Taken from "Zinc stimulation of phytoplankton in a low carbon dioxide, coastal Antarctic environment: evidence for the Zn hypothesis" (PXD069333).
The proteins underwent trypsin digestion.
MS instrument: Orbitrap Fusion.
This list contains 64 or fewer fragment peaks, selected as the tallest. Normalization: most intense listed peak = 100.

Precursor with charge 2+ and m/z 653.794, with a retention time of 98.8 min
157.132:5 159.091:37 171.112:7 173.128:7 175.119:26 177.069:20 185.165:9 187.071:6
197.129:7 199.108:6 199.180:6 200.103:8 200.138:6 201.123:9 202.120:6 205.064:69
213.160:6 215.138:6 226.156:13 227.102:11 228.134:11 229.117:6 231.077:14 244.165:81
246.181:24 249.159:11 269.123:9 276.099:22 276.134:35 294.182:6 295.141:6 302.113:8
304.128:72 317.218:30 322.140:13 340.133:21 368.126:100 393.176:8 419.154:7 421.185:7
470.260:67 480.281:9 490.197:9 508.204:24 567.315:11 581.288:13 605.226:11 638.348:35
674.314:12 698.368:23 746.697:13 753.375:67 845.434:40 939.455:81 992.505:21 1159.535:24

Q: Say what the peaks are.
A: 246.181 = y2, 317.218 = y3, 480.281 = y4, 567.315 = y5, 638.348 = y6, 753.375 = y7, 939.455 = y8, 1159.535 = y10, 205.064 = b2, 368.126 = b3, 304.128 = b3-CH4SO, 177.069 = a2, 340.133 = a3, 171.112 = int. AV, 187.071 = int. DA, 302.113 = int. WD, 322.140 = int. ASY, 393.176 = int. ASYA, 159.091 = imm. W

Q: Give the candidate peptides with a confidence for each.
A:
* M(ox)GYWDASYAVK	0.99

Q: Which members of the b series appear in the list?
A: b2 and b3.

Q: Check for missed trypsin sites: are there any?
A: No.